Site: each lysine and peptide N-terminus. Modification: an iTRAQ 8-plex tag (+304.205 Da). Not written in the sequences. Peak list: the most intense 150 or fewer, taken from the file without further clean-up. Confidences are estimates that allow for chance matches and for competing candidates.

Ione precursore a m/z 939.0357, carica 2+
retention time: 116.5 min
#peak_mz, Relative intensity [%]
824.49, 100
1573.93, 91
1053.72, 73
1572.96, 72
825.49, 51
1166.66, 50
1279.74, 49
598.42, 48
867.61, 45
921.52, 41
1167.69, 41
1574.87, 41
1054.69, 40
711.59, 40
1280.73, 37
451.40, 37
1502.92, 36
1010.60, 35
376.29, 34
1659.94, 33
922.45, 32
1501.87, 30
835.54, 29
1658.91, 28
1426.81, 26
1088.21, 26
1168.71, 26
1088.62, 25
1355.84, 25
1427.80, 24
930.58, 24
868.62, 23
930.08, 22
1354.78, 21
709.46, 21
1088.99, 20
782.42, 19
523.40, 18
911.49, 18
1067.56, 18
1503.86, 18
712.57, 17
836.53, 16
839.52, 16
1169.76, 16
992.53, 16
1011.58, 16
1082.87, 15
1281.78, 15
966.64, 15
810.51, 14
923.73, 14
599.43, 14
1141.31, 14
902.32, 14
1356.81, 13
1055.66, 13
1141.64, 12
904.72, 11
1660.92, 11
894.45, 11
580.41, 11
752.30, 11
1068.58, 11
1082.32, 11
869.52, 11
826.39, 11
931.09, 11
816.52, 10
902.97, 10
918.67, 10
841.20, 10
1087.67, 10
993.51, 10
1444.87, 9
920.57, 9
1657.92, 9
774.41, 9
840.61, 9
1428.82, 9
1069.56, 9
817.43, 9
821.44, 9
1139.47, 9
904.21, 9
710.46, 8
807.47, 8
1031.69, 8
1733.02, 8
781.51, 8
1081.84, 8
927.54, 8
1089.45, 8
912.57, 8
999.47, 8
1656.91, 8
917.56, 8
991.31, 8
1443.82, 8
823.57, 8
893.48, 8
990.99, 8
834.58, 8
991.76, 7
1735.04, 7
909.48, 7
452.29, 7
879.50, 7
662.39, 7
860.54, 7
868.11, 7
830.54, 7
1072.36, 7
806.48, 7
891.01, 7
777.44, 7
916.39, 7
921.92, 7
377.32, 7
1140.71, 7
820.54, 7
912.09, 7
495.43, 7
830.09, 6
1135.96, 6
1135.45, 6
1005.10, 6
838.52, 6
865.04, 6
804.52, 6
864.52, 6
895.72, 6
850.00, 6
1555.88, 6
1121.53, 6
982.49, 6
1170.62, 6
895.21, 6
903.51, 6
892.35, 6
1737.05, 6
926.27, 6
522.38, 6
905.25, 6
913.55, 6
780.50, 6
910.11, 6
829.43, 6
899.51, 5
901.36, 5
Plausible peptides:
1. AFGEDSVGVIFK: high, 99%
Molecular formula: C73[13C]14H137N19[15N]2O24 | Monoisotopic mass: 1876.0556 Da | Precursor error: +0.7 ppm | Bonds covered: 11 of 11 | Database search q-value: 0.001 | Organism: Mus musculus | Measured neutral mass: 1876.057 Da
Fragment ions:
ion	m/z
b1	376.29
b1 M+1	377.32
y1	451.40
y1 M+1	452.29
a2	495.43
b2	523.40
b3	580.41
y2	598.42
y2 M+1	599.43
b4	709.46
b4 M+1	710.46
y3	711.59
y3 M+1	712.57
b5-H2O	806.48
y4	810.51
b5	824.49
b5 M+1	825.49
y5	867.61
b6-H2O	893.48
b6	911.49
parent-H2O++	930.08
y6	966.64
b7-H2O	992.53
b7-H2O M+1	993.51
b7	1010.60
b7 M+1	1011.58
y7	1053.72
y7 M+1	1054.69
b8	1067.56
b8 M+1	1068.58
b9	1166.66
b9 M+1	1167.69
y8	1168.71
y8 M+1	1169.76
b10	1279.74
b10 M+1	1280.73
y10	1354.78
b11	1426.81
b11 M+1	1427.80
y11	1501.87

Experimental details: The sample was prepared from Mus musculus. Recorded for this sample: strain: Ht22; material: cells; extract: PI3K p85 immunoprecipitate; mixed channels: astrocyte conditioned media x3, cell-free media x3, blocking-peptide negative control. Protease used: trypsin. Note that the data were acquired on Orbitrap Fusion with CID fragmentation. Fragment m/z values are accurate only to about 0.5.